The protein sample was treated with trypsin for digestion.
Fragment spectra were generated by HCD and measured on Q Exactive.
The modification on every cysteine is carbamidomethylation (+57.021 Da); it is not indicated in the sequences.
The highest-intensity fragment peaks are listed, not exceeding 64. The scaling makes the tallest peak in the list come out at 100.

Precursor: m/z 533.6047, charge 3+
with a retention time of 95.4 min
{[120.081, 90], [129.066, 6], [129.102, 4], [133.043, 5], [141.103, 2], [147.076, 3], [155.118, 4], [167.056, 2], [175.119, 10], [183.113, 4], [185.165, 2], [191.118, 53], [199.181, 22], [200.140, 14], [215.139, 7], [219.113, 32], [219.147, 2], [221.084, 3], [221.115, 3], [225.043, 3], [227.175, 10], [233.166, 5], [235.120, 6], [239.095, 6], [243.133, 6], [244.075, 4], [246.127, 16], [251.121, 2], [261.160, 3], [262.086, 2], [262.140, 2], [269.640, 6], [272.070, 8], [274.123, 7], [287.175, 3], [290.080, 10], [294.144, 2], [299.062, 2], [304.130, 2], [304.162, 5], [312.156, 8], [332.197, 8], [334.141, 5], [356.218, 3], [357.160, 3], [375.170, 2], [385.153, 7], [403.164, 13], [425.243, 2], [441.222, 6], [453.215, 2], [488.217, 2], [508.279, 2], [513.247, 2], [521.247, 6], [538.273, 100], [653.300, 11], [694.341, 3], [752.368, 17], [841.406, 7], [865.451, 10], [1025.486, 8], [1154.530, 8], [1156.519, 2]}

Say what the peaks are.
y4 538.273, immonium F 120.081, a2 191.118, b2 219.113, int. LI-CO 199.181, y6 752.368, int. CI-CO 246.127, int. IEC 403.164, y5 653.300, int. EC 290.080, int. LI 227.175, y7 865.451, y1 175.119, int. EC-H2O 272.070, y9 1154.530, b3 332.197, y8 1025.486, int. VDP 312.156, int. IE-CO 215.139, int. CI 274.123, int. IEC-H2O 385.153, y4++ 269.640, y4-NH3 521.247, int. PH 235.120, y3 441.222, int. IE 243.133, immonium C(cam) 133.043, int. FL-CO 233.166, y2 304.162, y3++ 221.115, int. FL 261.160, int. LIE 356.218, y8++ 513.247, int. IVDP 425.243, int. CIVD 488.217, int. EC-CO 262.086

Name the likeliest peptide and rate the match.
AFLIECIVDPHER (high)

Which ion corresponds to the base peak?
You are looking at y4 at m/z 538.273, which corresponds to the last 4 residues (PHER), charge 1+.

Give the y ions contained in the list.
y1, y2, y3, y4, y5, y6, y7, y8 and y9.